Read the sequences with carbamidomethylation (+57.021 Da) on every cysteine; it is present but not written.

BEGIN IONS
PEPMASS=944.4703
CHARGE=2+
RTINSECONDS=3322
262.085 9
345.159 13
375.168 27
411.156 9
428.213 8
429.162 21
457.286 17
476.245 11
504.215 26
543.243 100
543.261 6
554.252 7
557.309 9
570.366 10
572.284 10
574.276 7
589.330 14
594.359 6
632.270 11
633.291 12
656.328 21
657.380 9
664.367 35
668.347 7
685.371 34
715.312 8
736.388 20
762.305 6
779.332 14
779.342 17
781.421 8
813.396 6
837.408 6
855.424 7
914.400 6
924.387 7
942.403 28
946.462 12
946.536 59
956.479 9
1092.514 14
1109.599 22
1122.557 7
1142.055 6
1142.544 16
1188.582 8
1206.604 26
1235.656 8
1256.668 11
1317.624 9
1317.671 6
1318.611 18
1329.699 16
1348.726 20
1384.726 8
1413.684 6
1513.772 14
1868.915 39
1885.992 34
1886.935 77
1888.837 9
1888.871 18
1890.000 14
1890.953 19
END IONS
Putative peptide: M(+15.99)NIEQFYPLFLQSNK (confidence 99%)
Modifications: oxidation on M1; Monoisotopic mass: 1886.9237 Da; Explained intensity: 25%; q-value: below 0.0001; From protein: UDP-N-acetylmuramoyl-tripeptide--D-alanyl-D-alanine ligase (murF, A0A3M7LBW2); Protein positions: 1-15; Taxon: Chryseobacterium nematophagum; Order not shown by the fragments: M1-N2, P8-F10, Q12-K15
What each peak is: 262.085 [b2], 375.168 [b3], 476.245 [y4], 504.215 [b4], 589.330 [y5], 632.270 [b5], 762.305 [b6-NH3], 779.342 [b6], 924.387 [b7-H2O], 942.403 [b7], 946.536 [y8], 1109.599 [y9], 1256.668 [y10], 1384.726 [y11], 1513.772 [y12]

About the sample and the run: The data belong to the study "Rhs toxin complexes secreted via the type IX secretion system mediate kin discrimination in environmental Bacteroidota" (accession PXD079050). The sample comes from Chryseobacterium nematophagum. The protein sample was treated with trypsin for digestion. Spectrometer: timsTOF HT.